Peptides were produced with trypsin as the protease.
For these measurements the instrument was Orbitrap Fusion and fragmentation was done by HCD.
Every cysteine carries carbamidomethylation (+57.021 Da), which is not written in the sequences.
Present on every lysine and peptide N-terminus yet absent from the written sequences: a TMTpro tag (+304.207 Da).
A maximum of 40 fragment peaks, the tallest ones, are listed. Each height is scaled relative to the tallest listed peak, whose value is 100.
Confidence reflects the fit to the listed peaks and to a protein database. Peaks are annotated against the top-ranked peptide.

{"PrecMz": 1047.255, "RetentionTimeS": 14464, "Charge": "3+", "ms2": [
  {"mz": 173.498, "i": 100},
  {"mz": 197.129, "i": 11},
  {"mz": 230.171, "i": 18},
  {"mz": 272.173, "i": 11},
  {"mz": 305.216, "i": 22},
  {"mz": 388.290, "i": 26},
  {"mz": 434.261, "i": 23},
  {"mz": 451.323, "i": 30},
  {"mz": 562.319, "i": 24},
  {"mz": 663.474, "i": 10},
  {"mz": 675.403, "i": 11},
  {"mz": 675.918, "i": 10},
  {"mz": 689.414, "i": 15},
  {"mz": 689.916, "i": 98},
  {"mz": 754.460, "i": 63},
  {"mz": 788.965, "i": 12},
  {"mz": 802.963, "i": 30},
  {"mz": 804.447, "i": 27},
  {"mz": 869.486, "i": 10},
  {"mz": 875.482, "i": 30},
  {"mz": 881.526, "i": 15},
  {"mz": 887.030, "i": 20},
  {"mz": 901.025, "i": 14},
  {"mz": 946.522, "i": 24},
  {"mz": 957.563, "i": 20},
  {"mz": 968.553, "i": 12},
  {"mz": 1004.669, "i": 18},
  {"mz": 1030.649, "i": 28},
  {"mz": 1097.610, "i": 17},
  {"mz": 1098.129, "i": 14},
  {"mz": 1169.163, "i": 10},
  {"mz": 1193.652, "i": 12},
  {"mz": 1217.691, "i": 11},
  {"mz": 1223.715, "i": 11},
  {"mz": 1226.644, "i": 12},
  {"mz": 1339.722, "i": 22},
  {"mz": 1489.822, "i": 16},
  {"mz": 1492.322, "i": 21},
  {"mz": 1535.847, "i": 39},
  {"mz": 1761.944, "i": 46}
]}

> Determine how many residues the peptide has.
It contains 23 residues.

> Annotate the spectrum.
272.173 is y2 | 754.460 is y7 | 869.486 is y8 | 968.553 is y9 | 1226.644 is y11 | 1339.722 is y12 | 1535.847 is y14 | 1761.944 is y16 | 434.261 is b1 | 562.319 is b2 | 675.403 is b3 | 804.447 is b4 | 875.482 is b5 | 946.522 is b6 | 689.916 is b7 2+ | 802.963 is b9 2+ | 901.025 is b11 2+ | 957.563 is b12 2+ | 1193.652 is b16 2+ | 197.129 is int(PV) | 305.216 is intact tag

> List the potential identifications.
EQLEAAKPEPVIEEVDLANLAPR (0.99)

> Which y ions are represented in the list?
y2, y7, y8, y9, y11, y12, y14 and y16.